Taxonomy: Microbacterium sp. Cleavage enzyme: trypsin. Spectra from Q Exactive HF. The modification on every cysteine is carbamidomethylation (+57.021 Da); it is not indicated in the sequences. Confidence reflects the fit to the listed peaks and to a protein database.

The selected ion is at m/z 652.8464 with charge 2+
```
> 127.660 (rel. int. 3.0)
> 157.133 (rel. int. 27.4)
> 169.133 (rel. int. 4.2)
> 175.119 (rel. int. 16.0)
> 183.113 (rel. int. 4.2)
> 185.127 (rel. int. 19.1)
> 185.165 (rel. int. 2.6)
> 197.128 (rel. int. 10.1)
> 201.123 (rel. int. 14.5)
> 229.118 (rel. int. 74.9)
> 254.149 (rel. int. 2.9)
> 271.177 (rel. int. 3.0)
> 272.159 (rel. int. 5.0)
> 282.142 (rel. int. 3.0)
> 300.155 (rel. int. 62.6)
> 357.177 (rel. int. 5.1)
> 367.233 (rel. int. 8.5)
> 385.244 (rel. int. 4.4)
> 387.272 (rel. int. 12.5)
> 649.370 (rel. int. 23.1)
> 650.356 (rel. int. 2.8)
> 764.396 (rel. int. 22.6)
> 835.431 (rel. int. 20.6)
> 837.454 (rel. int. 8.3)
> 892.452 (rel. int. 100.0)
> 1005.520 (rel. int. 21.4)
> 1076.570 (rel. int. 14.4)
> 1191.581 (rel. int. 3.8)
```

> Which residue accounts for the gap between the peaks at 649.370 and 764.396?
The peaks are 115.026 apart, matching aspartate (D) with residue mass 115.027.

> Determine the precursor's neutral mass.
Multiplying (m/z − 1.00728) by 2 gives a neutral mass of 1303.678 Da.

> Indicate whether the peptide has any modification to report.
No, nothing to report.

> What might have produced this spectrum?
LDALGADFDVIR
How sure: secure

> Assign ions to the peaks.
175.119 is y1; 387.272 is y3; 649.370 is y5; 764.396 is y6; 835.431 is y7; 892.452 is y8; 1076.570 is y10; 229.118 is b2; 300.155 is b3; 271.177 is y2-NH3; 282.142 is b3-H2O; 201.123 is a2; 272.159 is a3; 157.133 is internal AL-CO; 185.127 is internal AL; 357.177 is internal DALG

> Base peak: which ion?
That's y8 at m/z 892.452, in other words the last 8 residues (GADFDVIR), charge 1+.